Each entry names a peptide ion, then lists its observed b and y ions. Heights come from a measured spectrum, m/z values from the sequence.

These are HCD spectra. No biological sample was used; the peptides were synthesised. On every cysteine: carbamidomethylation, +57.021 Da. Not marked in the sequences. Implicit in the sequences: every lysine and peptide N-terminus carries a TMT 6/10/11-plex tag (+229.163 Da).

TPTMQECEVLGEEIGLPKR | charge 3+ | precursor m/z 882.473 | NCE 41
175.119 | 37 "y1"
315.218 | 16 "y3++"
331.218 | 100 "b1"
400.271 | 15 "y5++"
456.813 | 26 "y6++"
521.335 | 12 "y7++"
529.318 | 72 "b3"
532.377 | 8 "y2"
629.430 | 39 "y3"
660.359 | 78 "b4"
670.909 | 18 "y10++"
720.443 | 8 "y11++"
742.514 | 9 "y4"
788.417 | 54 "b5"
799.535 | 40 "y5"
912.619 | 28 "y6"
917.460 | 42 "b6"
1041.662 | 24 "y7"
1077.491 | 10 "b7"
1206.533 | 28 "b8"
1227.726 | 47 "y9"
1305.602 | 10 "b9"
1340.810 | 34 "y10"
1439.878 | 11 "y11"

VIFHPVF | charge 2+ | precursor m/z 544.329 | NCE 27
265.155 | 4 "y2"
329.239 | 3 "b1"
362.207 | 66 "y3"
363.729 | 54 "b4++"
412.255 | 22 "b5++"
442.323 | 4 "b2"
461.789 | 100 "b6++"
499.266 | 2 "y4"
589.391 | 25 "b3"
726.450 | 78 "b4"

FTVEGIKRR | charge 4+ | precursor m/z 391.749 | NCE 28
175.119 | 28 "y1"
286.866 | 90 "y5+++"
329.880 | 9 "y6+++"
344.743 | 7 "y3++"
362.903 | 7 "y7+++"
377.239 | 28 "b1"
396.586 | 7 "y8+++"
401.285 | 3 "y4++"
429.795 | 58 "y5++"
463.959 | 20 "b8+++"
478.286 | 100 "b2"
494.317 | 79 "y6++"
543.851 | 11 "y7++"
577.355 | 41 "b3"
594.375 | 17 "y8++"
617.384 | 4 "b7++"
706.397 | 33 "b4"
763.419 | 7 "b5"

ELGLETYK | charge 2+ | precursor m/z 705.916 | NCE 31
359.213 | 100 "b1"
376.276 | 54 "y1"
472.297 | 64 "b2"
529.318 | 39 "b3"
539.339 | 32 "y2"
640.387 | 69 "y3"
642.402 | 46 "b4"
769.429 | 53 "y4"
771.445 | 61 "b5"
872.493 | 28 "b6"
882.513 | 25 "y5"
939.535 | 82 "y6"
1035.556 | 24 "b7"
1052.619 | 80 "y7"

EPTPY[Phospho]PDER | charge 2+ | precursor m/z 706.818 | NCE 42
175.119 | 32 "y1"
304.162 | 100 "y2"
359.213 | 51 "b1"
419.188 | 1 "y3"
428.665 | 3 "y6++"
456.266 | 5 "b2"
516.241 | 9 "y4"
557.313 | 21 "b3"
759.271 | 1 "y5"
856.324 | 11 "y6"
897.396 | 3 "b5"
1054.424 | 7 "y8"
1109.475 | 2 "b7"

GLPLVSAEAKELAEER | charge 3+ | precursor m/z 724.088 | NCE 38
175.119 | 52 "y1"
287.192 | 48 "b1"
304.162 | 73 "y2"
400.276 | 100 "b2"
433.204 | 5 "y3"
497.328 | 4 "b3"
504.241 | 7 "y4"
552.317 | 6 "y7++"
587.835 | 34 "y8++"
610.413 | 42 "b4"
617.325 | 19 "y5"
652.356 | 6 "y9++"
687.875 | 8 "y10++"
709.481 | 20 "b5"
712.948 | 12 "b10++"
731.391 | 16 "y11++"
746.368 | 9 "y6"
777.469 | 28 "b11++"
780.925 | 13 "y12++"
796.513 | 6 "b6"
834.011 | 14 "b12++"
837.467 | 5 "y13++"
867.550 | 4 "b7"
869.529 | 15 "b13++"
885.994 | 64 "y14++"
934.051 | 22 "b14++"
942.536 | 7 "y15++"
996.593 | 8 "b8"
998.572 | 17 "b15++"
1067.630 | 2 "b9"
1103.626 | 2 "y7"
1174.663 | 4 "y8"
1303.706 | 2 "y9"
1374.743 | 2 "y10"
1461.775 | 6 "y11"
1560.843 | 3 "y12"

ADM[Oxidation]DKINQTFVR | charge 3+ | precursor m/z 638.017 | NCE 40
175.119 | 100 "y1"
274.187 | 8 "y2"
301.207 | 28 "b1"
416.234 | 65 "b2"
421.256 | 13 "y3"
518.281 | 13 "b5++"
522.303 | 10 "y4"
574.823 | 6 "b6++"
617.877 | 54 "y8++"
631.844 | 5 "b7++"
650.362 | 16 "y5"
675.391 | 16 "y9++"
695.874 | 5 "b8++"
746.398 | 5 "b9++"
764.405 | 20 "y6"
877.489 | 13 "y7"
1148.639 | 1 "b6"
1390.740 | 4 "b8"

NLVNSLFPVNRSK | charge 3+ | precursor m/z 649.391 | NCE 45
310.208 | 1 "y3++"
344.213 | 100 "b1"
367.230 | 3 "y4++"
376.276 | 30 "y1"
457.297 | 91 "b2"
463.308 | 37 "y2"
465.290 | 13 "y6++"
538.824 | 7 "y7++"
556.366 | 67 "b3"
595.366 | 2 "y8++"
619.409 | 4 "y3"
638.882 | 4 "y9++"
670.409 | 65 "b4"
695.904 | 5 "y10++"
733.452 | 6 "y4"
742.433 | 2 "b11++"
745.438 | 4 "y11++"
757.441 | 75 "b5"
801.980 | 2 "y12++"
832.520 | 5 "y5"
870.525 | 26 "b6"
929.573 | 44 "y6"
1017.593 | 12 "b7"
1076.641 | 20 "y7"
1189.725 | 8 "y8"
1276.757 | 9 "y9"
1327.757 | 1 "b10"
1390.800 | 16 "y10"
1489.869 | 4 "y11"
1602.953 | 2 "y12"

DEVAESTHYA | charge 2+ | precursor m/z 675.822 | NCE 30
253.118 | 12 "y2"
345.197 | 12 "b1"
390.177 | 26 "y3"
474.240 | 7 "b2"
549.767 | 100 "b8++"
573.308 | 9 "b3"
578.257 | 5 "y5"
631.299 | 55 "b9++"
644.345 | 67 "b4"
773.388 | 18 "b5"
860.420 | 17 "b6"
961.468 | 53 "b7"
1098.526 | 2 "b8"

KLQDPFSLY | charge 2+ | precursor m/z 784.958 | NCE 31
182.081 | 1 "y1"
295.165 | 2 "y2"
472.302 | 100 "b4++"
520.829 | 5 "b5++"
587.428 | 2 "b1"
594.363 | 16 "b6++"
626.318 | 3 "y5"
637.879 | 26 "b7++"
694.421 | 11 "b8++"
700.512 | 1 "b2"
828.571 | 2 "b3"
943.598 | 7 "b4"
1187.719 | 1 "b6"

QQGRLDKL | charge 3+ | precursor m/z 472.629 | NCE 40
132.102 | 11 "y1"
350.209 | 48 "b4++"
358.229 | 65 "b1"
359.239 | 28 "y4++"
464.264 | 100 "b6++"
486.287 | 38 "b2"
489.360 | 98 "y2"
543.309 | 26 "b3"
604.387 | 62 "y3"
717.471 | 32 "y4"
927.521 | 14 "b6"

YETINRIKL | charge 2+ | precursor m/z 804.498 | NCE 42
393.234 | 63 "b1"
489.360 | 74 "y2"
503.780 | 32 "b6++"
522.276 | 100 "b2"
543.863 | 25 "y7++"
602.444 | 44 "y3"
623.324 | 75 "b3"
736.408 | 34 "b4"
850.451 | 36 "b5"
872.588 | 34 "y5"
985.672 | 22 "y6"
1006.552 | 22 "b6"
1086.720 | 46 "y7"
1215.762 | 43 "y8"